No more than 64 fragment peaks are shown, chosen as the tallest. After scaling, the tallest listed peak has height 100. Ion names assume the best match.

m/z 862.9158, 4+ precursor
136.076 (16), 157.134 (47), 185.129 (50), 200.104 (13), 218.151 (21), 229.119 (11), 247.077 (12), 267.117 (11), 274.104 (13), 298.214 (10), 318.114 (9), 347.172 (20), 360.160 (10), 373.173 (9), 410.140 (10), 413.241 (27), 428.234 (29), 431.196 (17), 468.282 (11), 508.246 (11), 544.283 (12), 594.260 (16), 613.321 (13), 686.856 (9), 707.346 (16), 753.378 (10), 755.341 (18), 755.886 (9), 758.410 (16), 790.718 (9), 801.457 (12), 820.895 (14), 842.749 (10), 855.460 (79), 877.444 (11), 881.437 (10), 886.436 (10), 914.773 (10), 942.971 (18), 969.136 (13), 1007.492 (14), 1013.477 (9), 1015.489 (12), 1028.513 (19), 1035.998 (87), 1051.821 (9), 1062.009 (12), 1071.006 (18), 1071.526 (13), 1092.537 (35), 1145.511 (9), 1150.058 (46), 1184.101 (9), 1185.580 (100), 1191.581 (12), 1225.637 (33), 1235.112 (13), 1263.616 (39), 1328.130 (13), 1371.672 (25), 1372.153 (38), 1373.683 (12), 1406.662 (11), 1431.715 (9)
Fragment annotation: y2 (218.15); y7 (758.41); y8 (855.46); y8++ (428.23); y9 (1015.49); y9++ (508.25); y11 (1225.64); y11++ (613.32); y12++ (686.86); y14++ (820.90); y15++ (877.44); y16++ (942.97); y17++ (1007.49); y18++ (1036.00); y19++ (1092.54); y20++ (1150.06); y21++ (1185.58); y21+++ (790.72); y22++ (1235.11); y23++ (1263.62); y23+++ (842.75); y24++ (1328.13); y25++ (1371.67); y25+++ (914.77); y26+++ (969.14); b2 (185.13); b3 (298.21); b4 (413.24); b5 (544.28); b6 (707.35); a2 (157.13); int. ID (229.12); int. DM (247.08); int. SEG (274.10); int. GEM (318.11); int. IDM (360.16); int. EKD (373.17); int. DMY (410.14); int. LGEM (431.20); Y immonium (136.08)
Best hit: ALIDMYSEGVADLGEMIMHFPLC(cam)PPAEKDAK (0.99)
Modified residues: carbamidomethylation on C23
Chemical formula: C152H238N36O47S4
Calculated mass: 3447.6223 Da
Precursor mass error: +3.4 ppm
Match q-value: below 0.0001

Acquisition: Peptides were generated by digestion with trypsin. Spectra were recorded on Orbitrap Fusion Lumos using HCD fragmentation.